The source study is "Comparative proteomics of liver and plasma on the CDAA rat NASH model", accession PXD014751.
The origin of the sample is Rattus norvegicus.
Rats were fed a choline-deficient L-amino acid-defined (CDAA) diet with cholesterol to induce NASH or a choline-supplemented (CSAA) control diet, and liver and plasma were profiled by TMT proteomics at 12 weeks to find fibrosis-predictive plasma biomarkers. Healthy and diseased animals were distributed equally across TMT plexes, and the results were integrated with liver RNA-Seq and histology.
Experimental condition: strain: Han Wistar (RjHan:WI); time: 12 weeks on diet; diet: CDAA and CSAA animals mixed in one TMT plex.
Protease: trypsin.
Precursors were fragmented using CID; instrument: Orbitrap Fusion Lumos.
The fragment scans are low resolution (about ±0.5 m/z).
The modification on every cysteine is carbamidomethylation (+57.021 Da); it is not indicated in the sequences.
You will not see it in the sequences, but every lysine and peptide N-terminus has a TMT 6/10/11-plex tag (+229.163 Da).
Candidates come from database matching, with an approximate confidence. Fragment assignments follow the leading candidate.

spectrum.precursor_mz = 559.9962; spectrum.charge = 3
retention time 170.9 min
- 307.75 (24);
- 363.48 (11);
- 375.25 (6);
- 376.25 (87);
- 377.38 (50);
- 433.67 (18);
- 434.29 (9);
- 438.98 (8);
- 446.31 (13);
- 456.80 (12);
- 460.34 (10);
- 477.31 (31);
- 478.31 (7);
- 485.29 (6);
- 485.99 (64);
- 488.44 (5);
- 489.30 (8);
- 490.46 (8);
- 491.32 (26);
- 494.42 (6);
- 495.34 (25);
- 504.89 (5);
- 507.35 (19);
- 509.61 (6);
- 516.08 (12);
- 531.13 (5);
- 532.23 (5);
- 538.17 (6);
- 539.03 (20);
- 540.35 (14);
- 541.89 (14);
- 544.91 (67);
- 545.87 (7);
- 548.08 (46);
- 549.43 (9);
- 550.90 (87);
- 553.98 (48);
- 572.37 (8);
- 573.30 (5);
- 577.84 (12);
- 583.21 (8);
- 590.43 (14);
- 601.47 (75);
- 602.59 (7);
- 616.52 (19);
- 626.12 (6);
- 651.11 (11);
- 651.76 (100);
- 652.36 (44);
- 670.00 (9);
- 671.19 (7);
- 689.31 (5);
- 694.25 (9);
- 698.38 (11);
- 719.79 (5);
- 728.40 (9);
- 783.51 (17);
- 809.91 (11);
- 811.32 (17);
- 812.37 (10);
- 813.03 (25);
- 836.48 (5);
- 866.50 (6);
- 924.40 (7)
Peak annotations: 376.25 [y1 +K], 477.31 [y2 +T], 590.43 [y3 +L], 438.98 [b6²⁺], 495.34 [b7²⁺ +I], 544.91 [b8²⁺ +V], 601.47 [b9²⁺ +L], 651.76 [b10²⁺ +T], 460.34 [y2-NH3], 572.37 [y3-H2O], 532.23 [b2-H2O], 553.98 [p-H2O³⁺], 478.31 [y2+i]
Proposed sequence: CCAAAIIVLTK (very likely)
Formula: C68[13C]8H134N16[15N]2O19S2; Theoretical neutral mass: 1676.9723 Da; Backbone bonds with an ion: 5 of 10; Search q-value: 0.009; Stretches of unproven order: C1-I6